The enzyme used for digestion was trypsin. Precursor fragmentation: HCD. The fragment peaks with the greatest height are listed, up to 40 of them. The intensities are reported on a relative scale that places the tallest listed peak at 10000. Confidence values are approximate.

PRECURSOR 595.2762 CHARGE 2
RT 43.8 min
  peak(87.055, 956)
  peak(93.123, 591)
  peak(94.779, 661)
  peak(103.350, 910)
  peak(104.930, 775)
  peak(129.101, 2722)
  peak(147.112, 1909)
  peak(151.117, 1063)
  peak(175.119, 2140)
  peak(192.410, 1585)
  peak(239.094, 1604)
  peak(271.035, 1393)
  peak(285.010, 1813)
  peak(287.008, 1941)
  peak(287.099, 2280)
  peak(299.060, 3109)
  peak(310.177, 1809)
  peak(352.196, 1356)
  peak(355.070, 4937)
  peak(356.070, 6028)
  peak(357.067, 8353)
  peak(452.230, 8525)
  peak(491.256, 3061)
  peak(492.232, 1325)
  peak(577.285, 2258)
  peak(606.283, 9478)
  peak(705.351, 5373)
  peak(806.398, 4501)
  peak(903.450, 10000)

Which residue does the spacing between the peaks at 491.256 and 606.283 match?
Here the gap is 115.027, a match for aspartate (D) with its residue mass of 115.027.

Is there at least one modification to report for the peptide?
Modifications to report: none.

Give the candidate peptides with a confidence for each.
GDNPTVDNTTR (confidence 0.99)

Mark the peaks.
ion	m/z
y8+	903.450
y5+	606.283
y8++	452.230
y6+	705.351
y7+	806.398
y4+	491.256
b3+	287.099
y1+	175.119
Imm-N	87.055

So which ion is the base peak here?
Identity of m/z 903.450: y8+ - the last 8 residues (PTVDNTTR), charge 1+.

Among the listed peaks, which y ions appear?
y1, y4, y5, y6, y7 and y8.

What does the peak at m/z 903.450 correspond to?
m/z 903.450, ion y8+, the last 8 residues (PTVDNTTR), charge 1+.